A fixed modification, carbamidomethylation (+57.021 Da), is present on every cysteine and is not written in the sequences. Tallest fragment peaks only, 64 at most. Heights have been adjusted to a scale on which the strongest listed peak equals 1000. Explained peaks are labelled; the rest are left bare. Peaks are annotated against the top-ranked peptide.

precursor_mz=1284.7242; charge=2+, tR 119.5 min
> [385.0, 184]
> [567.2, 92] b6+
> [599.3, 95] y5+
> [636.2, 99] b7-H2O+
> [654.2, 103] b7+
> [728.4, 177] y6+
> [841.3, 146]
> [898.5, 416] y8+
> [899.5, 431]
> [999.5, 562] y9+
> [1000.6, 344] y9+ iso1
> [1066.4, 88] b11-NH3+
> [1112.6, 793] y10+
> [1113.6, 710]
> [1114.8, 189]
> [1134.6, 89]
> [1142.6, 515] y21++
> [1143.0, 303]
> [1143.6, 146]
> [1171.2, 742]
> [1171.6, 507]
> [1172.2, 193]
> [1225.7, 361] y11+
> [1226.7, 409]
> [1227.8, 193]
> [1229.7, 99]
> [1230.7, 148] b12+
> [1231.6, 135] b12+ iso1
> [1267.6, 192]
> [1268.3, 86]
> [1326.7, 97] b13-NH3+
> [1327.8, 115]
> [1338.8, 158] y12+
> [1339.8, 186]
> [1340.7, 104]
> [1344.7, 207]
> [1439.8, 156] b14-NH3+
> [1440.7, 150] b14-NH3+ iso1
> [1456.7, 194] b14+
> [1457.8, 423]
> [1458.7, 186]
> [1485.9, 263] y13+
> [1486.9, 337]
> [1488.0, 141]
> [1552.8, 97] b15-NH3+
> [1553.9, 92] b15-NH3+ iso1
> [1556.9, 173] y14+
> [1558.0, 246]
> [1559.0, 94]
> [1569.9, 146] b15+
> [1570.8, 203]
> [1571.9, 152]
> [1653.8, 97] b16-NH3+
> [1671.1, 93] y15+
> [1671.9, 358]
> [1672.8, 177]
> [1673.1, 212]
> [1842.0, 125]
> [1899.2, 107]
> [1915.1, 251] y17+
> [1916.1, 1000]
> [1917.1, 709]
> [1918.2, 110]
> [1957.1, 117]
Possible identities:
1) DLGPAISPFNAFLILTGIETLPLR, probability 0.65
2) DLGPALSPFNAFLILTGIETLPLR, probability 0.30
Neutral mass: 2567.434 Da

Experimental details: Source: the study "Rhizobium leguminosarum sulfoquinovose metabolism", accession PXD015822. Organism(s): Rhizobium cf. leguminosarum. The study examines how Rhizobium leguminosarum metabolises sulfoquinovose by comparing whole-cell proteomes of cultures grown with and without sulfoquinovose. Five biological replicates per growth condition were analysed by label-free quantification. The sample: material: whole cell lysate; treatment: sulfoquinovose. Peptides were produced with trypsin as the protease. The mass spectrometer used was LTQ Orbitrap Elite, with CID as the fragmentation method. Fragment m/z values are accurate only to about 0.5.